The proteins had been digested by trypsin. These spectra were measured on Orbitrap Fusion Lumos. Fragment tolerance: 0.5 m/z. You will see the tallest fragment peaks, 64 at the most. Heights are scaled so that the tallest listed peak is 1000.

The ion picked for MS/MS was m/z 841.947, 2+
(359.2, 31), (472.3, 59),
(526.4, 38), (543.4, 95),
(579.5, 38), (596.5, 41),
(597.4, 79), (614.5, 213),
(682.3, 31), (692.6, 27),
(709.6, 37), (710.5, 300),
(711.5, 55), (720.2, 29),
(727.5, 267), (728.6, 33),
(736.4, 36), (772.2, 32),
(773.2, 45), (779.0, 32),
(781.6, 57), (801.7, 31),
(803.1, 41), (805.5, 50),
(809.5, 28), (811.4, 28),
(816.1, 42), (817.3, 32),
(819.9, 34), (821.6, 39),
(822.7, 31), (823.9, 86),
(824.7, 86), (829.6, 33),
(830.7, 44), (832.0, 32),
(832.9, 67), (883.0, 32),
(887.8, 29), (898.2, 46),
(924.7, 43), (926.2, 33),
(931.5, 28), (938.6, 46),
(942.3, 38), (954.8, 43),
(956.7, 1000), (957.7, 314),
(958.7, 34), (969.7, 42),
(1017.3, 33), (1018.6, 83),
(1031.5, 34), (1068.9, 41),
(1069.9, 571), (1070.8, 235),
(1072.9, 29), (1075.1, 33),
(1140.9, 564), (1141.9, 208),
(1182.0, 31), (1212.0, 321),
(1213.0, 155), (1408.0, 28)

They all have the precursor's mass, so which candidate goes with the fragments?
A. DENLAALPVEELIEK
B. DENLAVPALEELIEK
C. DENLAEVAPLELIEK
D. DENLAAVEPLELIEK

A.

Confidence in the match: almost certain, 99%
Peak annotations: y8 = 956.7 | y9 = 1069.9 | y10 = 1140.9 | y11 = 1212.0 | y8 M+1 = 957.7 | b7-NH3 = 710.5 | b7 = 727.5 | y9 M+1 = 1070.8 | b6 = 614.5 | y10 M+1 = 1141.9 | y11 M+1 = 1213.0 | b5 = 543.4 | b6-NH3 = 597.4 | b4 = 472.3 | b7-NH3 M+1 = 711.5 | b6-H2O = 596.5 | b5-NH3 = 526.4 | b7-H2O = 709.6 | b7 M+1 = 728.6 | y13^2 = 720.2 | b13 = 1408.0